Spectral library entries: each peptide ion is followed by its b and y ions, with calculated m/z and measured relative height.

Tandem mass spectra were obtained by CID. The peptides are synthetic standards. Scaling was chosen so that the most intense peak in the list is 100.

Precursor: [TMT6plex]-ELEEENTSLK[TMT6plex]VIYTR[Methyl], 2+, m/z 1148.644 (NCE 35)
    [359.213 22] (b(1))
    [453.246 15] (y(3))
    [472.297 28] (b(2))
    [566.330 16] (y(4))
    [568.374 2] (y(7)^2+)
    [601.339 53] (b(3))
    [611.890 4] (y(8)^2+)
    [665.398 20] (y(5))
    [719.435 13] (y(10)^2+)
    [730.382 49] (b(4))
    [783.956 24] (y(11)^2+)
    [816.448 58] (b(10)^2+)
    [848.478 43] (y(12)^2+)
    [859.425 58] (b(5))
    [865.982 84] (b(11)^2+)
    [912.999 22] (y(13)^2+)
    [922.524 95] (b(12)^2+)
    [969.541 100] (y(14)^2+)
    [973.468 38] (b(6))
    [1004.056 71] (b(13)^2+)
    [1022.656 30] (y(6))
    [1054.580 51] (b(14)^2+)
    [1074.515 23] (b(7))
    [1135.740 13] (y(7))
    [1161.547 9] (b(8))
    [1222.772 35] (y(8))
    [1274.631 14] (b(9))
    [1323.820 26] (y(9))
    [1437.863 56] (y(10))
    [1566.905 33] (y(11))
    [1631.889 23] (b(10))
    [1695.948 30] (y(12))
    [1730.958 19] (b(11))
    [1824.990 14] (y(13))
    [1844.042 16] (b(12))
    [1938.074 17] (y(14))

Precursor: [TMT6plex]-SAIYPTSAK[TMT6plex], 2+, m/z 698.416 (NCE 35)
    [317.202 8] (b(1))
    [376.276 9] (y(1))
    [388.239 27] (b(2))
    [447.313 6] (y(2))
    [501.323 51] (b(3))
    [534.345 9] (y(3))
    [635.393 7] (y(4))
    [664.387 72] (b(4))
    [732.445 100] (y(5))
    [761.440 1] (b(5))
    [862.487 4] (b(6))
    [895.509 59] (y(6))
    [949.519 4] (b(7))
    [1008.593 15] (y(7))
    [1020.556 4] (b(8))
    [1079.630 10] (y(8))

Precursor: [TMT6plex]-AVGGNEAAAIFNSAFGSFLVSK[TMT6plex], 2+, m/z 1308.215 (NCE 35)
    [376.276 6] (y(1))
    [400.276 5] (b(2))
    [457.297 5] (b(3))
    [463.308 34] (y(2))
    [514.319 4] (b(4))
    [562.376 16] (y(3))
    [628.362 13] (b(5))
    [675.460 11] (y(4))
    [757.404 51] (b(6))
    [766.919 1] (y(12)^2+)
    [822.529 13] (y(5))
    [823.461 4] (y(13)^2+)
    [828.441 48] (b(7))
    [894.498 3] (y(15)^2+)
    [899.478 72] (b(8))
    [909.561 27] (y(6))
    [966.582 44] (y(7))
    [970.516 97] (b(9))
    [994.538 1] (y(17)^2+)
    [1051.560 2] (y(18)^2+)
    [1083.600 100] (b(10))
    [1113.651 44] (y(8))
    [1158.115 2] (y(21)^2+)
    [1184.688 22] (y(9))
    [1230.668 37] (b(11))
    [1271.720 40] (y(10))
    [1344.711 21] (b(12))
    [1385.763 32] (y(11))
    [1431.743 8] (b(13))
    [1502.780 18] (b(14))
    [1532.831 95] (y(12))
    [1645.915 42] (y(13))
    [1649.849 19] (b(15))
    [1706.870 5] (b(16))
    [1716.952 34] (y(14))
    [1787.989 17] (y(15))
    [1793.902 3] (b(17))
    [1859.026 17] (y(16))
    [1940.970 5] (b(18))
    [1988.069 3] (y(17))

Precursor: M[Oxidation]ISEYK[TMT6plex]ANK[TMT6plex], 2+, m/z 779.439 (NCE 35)
    [261.127 3] (b(2))
    [348.159 3] (b(3))
    [376.276 49] (y(1))
    [459.810 22] (y(4)^2+)
    [477.201 4] (b(4))
    [490.319 39] (y(2))
    [534.784 4] (b(7)^2+)
    [541.342 100] (y(5)^2+)
    [561.356 64] (y(3))
    [591.805 8] (b(8)^2+)
    [605.863 46] (y(6)^2+)
    [640.265 3] (b(5))
    [649.379 81] (y(7)^2+)
    [705.922 12] (y(8)^2+)
    [918.614 20] (y(4))
    [997.523 11] (b(6))
    [1068.560 11] (b(7))
    [1081.677 20] (y(5))
    [1182.603 20] (b(8))
    [1210.720 6] (y(6))
    [1297.752 7] (y(7))

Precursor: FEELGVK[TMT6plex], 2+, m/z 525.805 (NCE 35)
    [277.118 16] (b(2))
    [323.228 1] (y(4)^2+)
    [376.276 100] (y(1))
    [387.750 7] (y(5)^2+)
    [406.161 24] (b(3))
    [452.271 2] (y(6)^2+)
    [475.344 24] (y(2))
    [519.245 40] (b(4))
    [532.366 46] (y(3))
    [576.266 15] (b(5))
    [645.450 23] (y(4))
    [675.335 49] (b(6))
    [774.492 13] (y(5))
    [903.535 2] (y(6))

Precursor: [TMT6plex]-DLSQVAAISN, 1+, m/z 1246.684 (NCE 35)
    [458.281 4] (b(2))
    [545.313 6] (b(3))
    [673.372 27] (b(4))
    [772.440 43] (b(5))
    [843.477 54] (b(6))
    [914.514 100] (b(7))
    [1027.599 92] (b(8))
    [1114.631 20] (b(9))

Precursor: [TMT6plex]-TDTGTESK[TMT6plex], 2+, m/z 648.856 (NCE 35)
    [331.218 13] (b(1))
    [376.276 13] (y(1))
    [426.237 2] (y(6)^2+)
    [446.245 100] (b(2))
    [463.308 47] (y(2))
    [547.292 13] (b(3))
    [592.350 11] (y(3))
    [604.314 11] (b(4))
    [693.398 9] (y(4))
    [705.362 8] (b(5))
    [750.419 24] (y(5))
    [834.404 34] (b(6))
    [851.467 93] (y(6))
    [921.436 8] (b(7))
    [966.494 21] (y(7))

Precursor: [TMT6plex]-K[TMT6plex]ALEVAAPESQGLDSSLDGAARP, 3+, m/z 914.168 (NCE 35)
    [272.172 2] (y(2))
    [294.218 1] (b(1)^2+)
    [329.736 4] (b(2)^2+)
    [343.209 4] (y(3))
    [386.278 8] (b(3)^2+)
    [414.246 2] (y(4))
    [437.225 13] (y(9)^2+)
    [450.800 60] (b(4)^2+)
    [471.267 35] (y(5))
    [500.334 47] (b(5)^2+)
    [535.852 100] (b(6)^2+)
    [571.371 96] (b(7)^2+)
    [586.294 12] (y(6))
    [587.428 8] (b(1))
    [619.897 5] (b(8)^2+)
    [643.820 1] (y(13)^2+)
    [658.465 4] (b(2))
    [684.419 29] (b(9)^2+)
    [687.336 2] (y(14)^2+)
    [699.378 11] (y(7))
    [727.935 12] (b(10)^2+)
    [751.858 4] (y(15)^2+)
    [771.549 7] (b(3))
    [786.410 16] (y(8))
    [791.964 33] (b(11)^2+)
    [800.384 65] (y(16)^2+)
    [820.475 34] (b(12)^2+)
    [835.903 16] (y(17)^2+)
    [871.421 5] (y(18)^2+)
    [873.442 48] (y(9))
    [877.017 40] (b(13)^2+)
    [900.592 8] (b(4))
    [934.530 41] (b(14)^2+)
    [978.046 13] (b(15)^2+)
    [985.477 1] (y(20)^2+)
    [988.469 35] (y(10))
    [999.660 18] (b(5))
    [1021.562 6] (b(16)^2+)
    [1070.697 35] (b(6))
    [1078.104 10] (b(17)^2+)
    [1101.553 13] (y(11))
    [1135.618 52] (b(18)^2+)
    [1141.734 100] (b(7))
    [1158.575 49] (y(12))
    [1164.128 5] (b(19)^2+)
    [1199.647 17] (b(20)^2+)
    [1235.166 16] (b(21)^2+)
    [1238.787 2] (b(8))
    [1286.634 6] (y(13))
    [1313.216 5] (b(22)^2+)
    [1367.830 6] (b(9))
    [1373.666 17] (y(14))
    [1454.862 2] (b(10))
    [1502.708 5] (y(15))
    [1582.921 4] (b(11))
    [1599.761 42] (y(16))
    [1670.798 6] (y(17))
    [1741.835 2] (y(18))
    [1840.904 1] (y(19))

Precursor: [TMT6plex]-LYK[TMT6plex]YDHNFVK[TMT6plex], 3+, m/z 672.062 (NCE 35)
    [343.254 3] (b(1))
    [376.276 11] (y(1))
    [432.291 3] (b(3)^2+)
    [437.261 4] (y(5)^2+)
    [475.344 8] (y(2))
    [506.318 2] (b(2))
    [513.823 3] (b(4)^2+)
    [571.337 100] (b(5)^2+)
    [622.413 11] (y(3))
    [639.866 30] (b(6)^2+)
    [696.887 14] (b(7)^2+)
    [736.456 10] (y(4))
    [754.935 3] (y(8)^2+)
    [770.422 11] (b(8)^2+)
    [819.956 8] (b(9)^2+)
    [836.467 9] (y(9)^2+)
    [873.514 50] (y(5))
    [988.541 3] (y(6))
    [1141.666 5] (b(5))

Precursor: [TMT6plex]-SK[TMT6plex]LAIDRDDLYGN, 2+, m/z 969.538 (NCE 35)
    [543.850 5] (b(6)^2+)
    [621.900 7] (b(7)^2+)
    [674.460 4] (b(2))
    [679.414 55] (b(8)^2+)
    [736.927 100] (b(9)^2+)
    [787.544 5] (b(3))
    [793.469 13] (b(10)^2+)
    [811.441 2] (y(12)^2+)
    [852.385 29] (y(7))
    [858.581 7] (b(4))
    [875.001 26] (b(11)^2+)
    [903.512 41] (b(12)^2+)
    [971.665 3] (b(5))
    [1080.496 3] (y(9))
    [1086.692 53] (b(6))
    [1151.533 3] (y(10))
    [1264.617 2] (y(11))
    [1472.847 2] (b(9))

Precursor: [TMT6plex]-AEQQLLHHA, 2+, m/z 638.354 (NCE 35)
    [227.114 29] (y(2))
    [301.207 3] (b(1))
    [364.173 17] (y(3))
    [430.250 9] (b(2))
    [477.257 6] (y(4))
    [488.254 2] (y(8)^2+)
    [525.301 85] (b(7)^2+)
    [558.308 8] (b(3))
    [590.341 7] (y(5))
    [593.830 75] (b(8)^2+)
    [686.367 13] (b(4))
    [718.399 1] (y(6))
    [799.451 36] (b(5))
    [846.458 4] (y(7))
    [912.535 100] (b(6))
    [975.501 3] (y(8))
    [1049.594 82] (b(7))

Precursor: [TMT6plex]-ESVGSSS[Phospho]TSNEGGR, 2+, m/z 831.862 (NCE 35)
    [289.162 7] (y(3))
    [359.213 30] (b(1))
    [360.667 15] (y(7)^2+)
    [418.204 14] (y(4))
    [444.166 15] (y(8)^2+)
    [446.245 19] (b(2))
    [487.682 14] (y(9)^2+)
    [531.198 9] (y(10)^2+)
    [532.247 14] (y(5))
    [545.313 32] (b(3))
    [559.709 24] (y(11)^2+)
    [602.335 30] (b(4))
    [609.243 100] (y(12)^2+)
    [619.279 45] (y(6))
    [652.759 23] (y(13)^2+)
    [689.367 42] (b(5))
    [720.327 53] (y(7))
    [776.399 35] (b(6))
    [887.325 6] (y(8))
    [974.357 12] (y(9))
    [1044.445 5] (b(8))
    [1061.390 13] (y(10))
    [1118.411 24] (y(11))
    [1131.477 2] (b(9))
    [1217.479 5] (y(12))
    [1245.520 7] (b(10))
    [1304.511 7] (y(13))
    [1374.562 13] (b(11))
    [1431.584 2] (b(12))
    [1488.605 19] (b(13))

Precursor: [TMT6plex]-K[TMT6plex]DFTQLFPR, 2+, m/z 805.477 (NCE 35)
    [272.172 5] (y(2))
    [419.240 5] (y(3))
    [475.789 3] (b(4)^2+)
    [532.324 7] (y(4))
    [539.818 35] (b(5)^2+)
    [587.428 22] (b(1))
    [596.361 62] (b(6)^2+)
    [660.383 7] (y(5))
    [669.895 32] (b(7)^2+)
    [702.455 99] (b(2))
    [718.421 7] (b(8)^2+)
    [761.430 11] (y(6))
    [849.523 5] (b(3))
    [908.499 100] (y(7))
    [950.571 5] (b(4))
    [1023.526 22] (y(8))
    [1078.630 14] (b(5))
    [1191.714 18] (b(6))
    [1338.782 26] (b(7))
    [1435.835 7] (b(8))

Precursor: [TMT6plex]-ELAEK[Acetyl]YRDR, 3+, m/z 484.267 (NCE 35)
    [175.119 21] (y(1))
    [290.146 4] (y(2))
    [305.159 2] (y(4)^2+)
    [359.213 8] (b(1))
    [390.212 53] (y(5)^2+)
    [446.247 2] (y(3))
    [454.733 2] (y(6)^2+)
    [472.297 14] (b(2))
    [490.251 1] (y(7)^2+)
    [543.334 19] (b(3))
    [546.793 16] (y(8)^2+)
    [581.327 10] (b(7)^2+)
    [609.310 1] (y(4))
    [638.840 100] (b(8)^2+)
    [672.377 27] (b(4))
    [842.482 6] (b(5))